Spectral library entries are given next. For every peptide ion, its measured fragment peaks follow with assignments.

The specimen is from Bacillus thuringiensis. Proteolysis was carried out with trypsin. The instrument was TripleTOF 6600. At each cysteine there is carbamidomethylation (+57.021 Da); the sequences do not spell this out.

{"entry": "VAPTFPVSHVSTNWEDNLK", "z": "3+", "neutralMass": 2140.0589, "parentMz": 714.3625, "ms2": [[120.083,501,"Imm-F"],[129.103,446,"y1-H2O"],[130.080,278],[136.075,446],[143.117,444,"a2"],[147.114,556,"y1"],[159.091,667,"Imm-W"],[160.042,223],[171.113,651,"b2"],[176.025,278],[185.145,223],[199.110,389],[210.027,976],[233.133,223],[244.102,389],[245.123,278],[258.151,223],[284.173,278],[285.148,278],[328.164,547],[357.180,223],[423.220,246],[433.208,286],[455.178,167],[498.251,278],[510.254,223,"y8^2+"],[520.278,223],[618.318,334,"y5"],[632.307,278],[652.323,223],[657.995,556],[680.346,223],[682.328,278],[688.287,223],[697.340,278],[698.360,278],[704.406,278],[709.355,398],[765.374,313],[771.435,278],[778.408,334],[805.393,282],[813.404,334,"y14^2+"],[832.517,282],[864.310,223],[879.443,223],[884.433,334,"b16^2+"],[900.417,223,"y7-H2O"],[918.437,351,"y7"],[930.959,223],[938.474,209],[985.468,306],[1023.490,167],[1086.511,446],[1106.515,368,"y9"],[1143.695,556],[1167.559,167],[1205.584,390,"y10"],[1231.621,167],[1242.625,390],[1253.561,167],[1626.806,999],[1773.856,520],[1873.880,223]]}
Confidence: 0.99

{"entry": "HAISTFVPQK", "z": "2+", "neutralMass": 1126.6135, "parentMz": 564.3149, "ms2": [[110.071,129,"Imm-H"],[129.103,162,"y1-H2O"],[130.088,95,"y1-NH3"],[136.078,102],[147.113,66,"y1"],[175.115,37],[181.107,62,"a2"],[209.104,202,"b2"],[210.026,116],[226.119,64],[240.127,47],[242.000,37],[258.147,61,"y2-NH3"],[265.118,41],[276.161,55],[293.113,33],[304.174,44,"b3-H2O"],[322.186,70,"b3"],[337.186,37],[339.186,31],[355.205,45],[372.225,320,"y3"],[436.226,33],[454.262,37,"y4-NH3"],[462.262,57],[471.291,41,"y4"],[483.288,71],[502.273,32],[556.283,28],[558.301,40],[575.308,31],[582.364,104],[591.281,28],[629.345,35,"a6"],[632.361,118],[639.320,71,"b6-H2O"],[657.338,140,"b6"],[663.356,31],[669.398,46],[674.353,37],[706.360,31],[710.390,31],[719.393,179],[728.410,49,"a7"],[729.363,37],[735.350,43],[736.356,47],[738.405,70],[741.357,34],[756.406,277,"b7"],[806.442,104,"y7"],[820.445,64],[834.396,28],[835.403,71],[863.423,53],[870.469,88],[896.505,37],[919.527,239,"y8"],[964.450,36],[981.522,40,"b9"],[990.566,101,"y9"],[1013.589,41],[1109.617,53],[1127.630,999,"precursor"]]}
Confidence: 0.99

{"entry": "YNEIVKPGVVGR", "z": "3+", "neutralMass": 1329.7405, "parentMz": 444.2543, "ms2": [[110.073,16],[119.049,17],[120.081,23],[129.102,311],[130.095,28],[136.076,423,"Imm-Y"],[147.044,13],[147.111,17],[155.081,14,"internal-PG"],[157.134,36],[175.117,20,"y1"],[181.079,14],[183.151,13],[185.146,36],[197.130,16],[211.011,19],[213.007,21],[215.135,40],[216.097,23,"internal-NE-CO"],[228.172,43,"internal-VK"],[232.140,18,"y2"],[233.094,73],[243.134,39,"internal-EI"],[244.092,62,"internal-NE"],[250.120,48,"a2"],[254.150,18,"internal-PGV"],[261.087,57,"b2-NH3"],[278.116,129,"b2"],[292.681,55,"y6^2+"],[312.152,20],[325.216,13],[329.183,16],[331.212,36,"y3"],[340.154,23],[342.200,15,"internal-EIV"],[356.729,58,"y7^2+"],[357.181,49],[362.138,17],[386.217,14],[387.699,14],[390.129,33,"b3-NH3"],[407.157,47,"b3"],[424.141,20],[435.237,21],[439.211,15],[457.212,23],[475.221,75],[487.305,69,"y5"],[503.216,23,"b4-NH3"],[516.313,14],[567.320,21,"y6-NH3"],[584.351,999,"y6"],[673.396,14],[703.401,69],[712.448,132,"y7"],[756.419,16],[774.421,72],[811.516,121,"y8"],[811.519,56],[842.415,14],[924.599,81,"y9"],[1035.635,63,"y10-H2O"],[1053.648,115,"y10"],[1150.670,68,"y11-NH3"]]}
Confidence: 0.99

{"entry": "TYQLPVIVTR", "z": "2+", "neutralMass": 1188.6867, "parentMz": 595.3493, "ms2": [[101.071,243,"Imm-Q"],[120.081,98],[129.102,170],[136.077,291,"Imm-Y"],[147.117,134],[159.091,132],[160.042,49],[176.024,61],[178.051,49],[185.092,134],[193.095,49],[194.986,61],[197.119,49],[210.027,430],[211.013,122],[212.027,171],[213.005,85],[214.157,146,"internal-QL-CO"],[237.124,528,"a2"],[242.150,74,"internal-QL"],[244.001,61],[244.165,85],[265.119,61,"b2"],[268.011,61],[270.016,85],[276.165,49,"y2"],[277.166,49],[294.185,56],[314.187,49],[329.146,76],[333.165,56],[342.724,73,"y6^2+"],[375.222,49],[393.175,322,"b3"],[424.255,49],[433.215,49],[442.266,85],[461.280,73],[478.271,49],[488.321,78,"y4"],[489.231,61,"b4-NH3"],[506.265,113,"b4"],[548.257,50],[575.325,51],[587.350,115],[591.276,74],[636.317,49],[683.393,74],[684.438,999,"y6"],[686.323,50],[701.363,49],[706.377,115],[714.385,98],[715.369,122],[730.383,61],[797.528,532,"y7"],[813.370,49],[863.455,49],[892.450,283],[908.556,61,"y8-NH3"],[913.415,73],[925.581,701,"y8"],[932.442,61],[949.491,49]]}
Confidence: 0.98